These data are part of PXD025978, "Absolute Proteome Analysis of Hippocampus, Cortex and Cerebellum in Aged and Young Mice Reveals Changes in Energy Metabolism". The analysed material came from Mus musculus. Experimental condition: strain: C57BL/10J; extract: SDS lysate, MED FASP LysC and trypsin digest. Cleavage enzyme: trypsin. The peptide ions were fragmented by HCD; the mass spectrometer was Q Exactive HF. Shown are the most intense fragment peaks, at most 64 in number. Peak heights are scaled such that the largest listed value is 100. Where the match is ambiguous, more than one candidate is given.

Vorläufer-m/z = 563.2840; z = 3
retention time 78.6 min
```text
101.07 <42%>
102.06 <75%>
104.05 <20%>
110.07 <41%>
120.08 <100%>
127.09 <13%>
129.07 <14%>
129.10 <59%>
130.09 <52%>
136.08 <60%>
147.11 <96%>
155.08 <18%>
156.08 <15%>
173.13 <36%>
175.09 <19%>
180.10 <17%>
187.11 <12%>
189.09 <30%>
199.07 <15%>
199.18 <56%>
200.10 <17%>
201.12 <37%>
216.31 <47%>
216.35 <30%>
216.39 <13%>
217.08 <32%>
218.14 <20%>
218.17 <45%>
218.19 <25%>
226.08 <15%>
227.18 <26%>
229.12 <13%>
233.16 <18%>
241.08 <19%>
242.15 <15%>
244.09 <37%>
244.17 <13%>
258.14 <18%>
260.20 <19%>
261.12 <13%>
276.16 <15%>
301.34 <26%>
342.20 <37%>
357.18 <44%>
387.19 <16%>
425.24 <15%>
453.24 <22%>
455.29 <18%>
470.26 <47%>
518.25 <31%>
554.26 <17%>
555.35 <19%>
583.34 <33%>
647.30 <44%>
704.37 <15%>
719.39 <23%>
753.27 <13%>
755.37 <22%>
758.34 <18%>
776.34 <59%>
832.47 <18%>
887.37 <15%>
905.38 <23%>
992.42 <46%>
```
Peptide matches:
- LLQDLLSEEENQEK | 99%
Chemical formula: C71H118N18O29; Mass error: -0.6 ppm; Explained intensity: 46%; Bonds covered: 10 of 13; Order not fixed by the main ion series: Q3-D4, N11-Q12
Matched peaks: 147.11 y1; 102.06 Imm-E; 776.34 y6; 129.10 y1-H2O; 199.18 a2; 130.09 y1-NH3; 470.26 b4; 992.42 y8; 357.18 int. LQD; 647.30 y5; 101.07 Imm-Q; 342.20 int. DLL; 583.34 b5; 518.25 y4; 227.18 b2; 905.38 y7; 453.24 b4-NH3; 555.35 a5; 258.14 y2-H2O; 387.19 y3-NH3; 276.16 y2; 887.37 y7-H2O